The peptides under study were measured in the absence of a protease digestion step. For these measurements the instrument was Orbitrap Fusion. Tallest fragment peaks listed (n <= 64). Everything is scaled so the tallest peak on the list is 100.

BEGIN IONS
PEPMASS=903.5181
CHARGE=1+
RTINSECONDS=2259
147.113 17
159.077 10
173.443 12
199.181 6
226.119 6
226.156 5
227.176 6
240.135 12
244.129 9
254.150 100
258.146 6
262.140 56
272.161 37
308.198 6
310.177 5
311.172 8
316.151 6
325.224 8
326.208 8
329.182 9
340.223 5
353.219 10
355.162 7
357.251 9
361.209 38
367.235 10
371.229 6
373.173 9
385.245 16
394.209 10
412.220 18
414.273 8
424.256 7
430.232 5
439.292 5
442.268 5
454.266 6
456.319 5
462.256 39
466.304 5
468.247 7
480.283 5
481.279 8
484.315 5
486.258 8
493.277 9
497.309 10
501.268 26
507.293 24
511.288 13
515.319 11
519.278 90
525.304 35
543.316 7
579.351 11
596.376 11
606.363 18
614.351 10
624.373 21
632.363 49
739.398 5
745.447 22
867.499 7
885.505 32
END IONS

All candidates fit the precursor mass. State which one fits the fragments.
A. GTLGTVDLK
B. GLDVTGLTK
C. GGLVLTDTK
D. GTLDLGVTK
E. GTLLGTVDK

Answer: E, GTLLGTVDK. Matching b and y ions: 7 for A, 2 for B, 1 for C, 5 for D and 12 for E.

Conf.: 0.99
Interpreted peaks:
| m/z | ion |
|---|---|
| 147.113 | y1 |
| 159.077 | b2 |
| 199.181 | internal LL-CO |
| 227.176 | internal LL |
| 240.135 | internal GTV-H2O |
| 244.129 | y2-H2O |
| 258.146 | internal GTV |
| 262.140 | y2 |
| 272.161 | b3 |
| 316.151 | internal TVD |
| 357.251 | a4 |
| 361.209 | y3 |
| 367.235 | b4-H2O |
| 371.229 | internal LGTV |
| 373.173 | internal GTVD |
| 385.245 | b4 |
| 414.273 | a5 |
| 424.256 | b5-H2O |
| 442.268 | b5 |
| 462.256 | y4 |
| 501.268 | y5-H2O |
| 515.319 | a6 |
| 519.278 | y5 |
| 525.304 | b6-H2O |
| 543.316 | b6 |
| 614.351 | y6-H2O |
| 624.373 | b7-H2O |
| 632.363 | y6 |
| 739.398 | b8-H2O |
| 745.447 | y7 |
| 885.505 | precursor-H2O |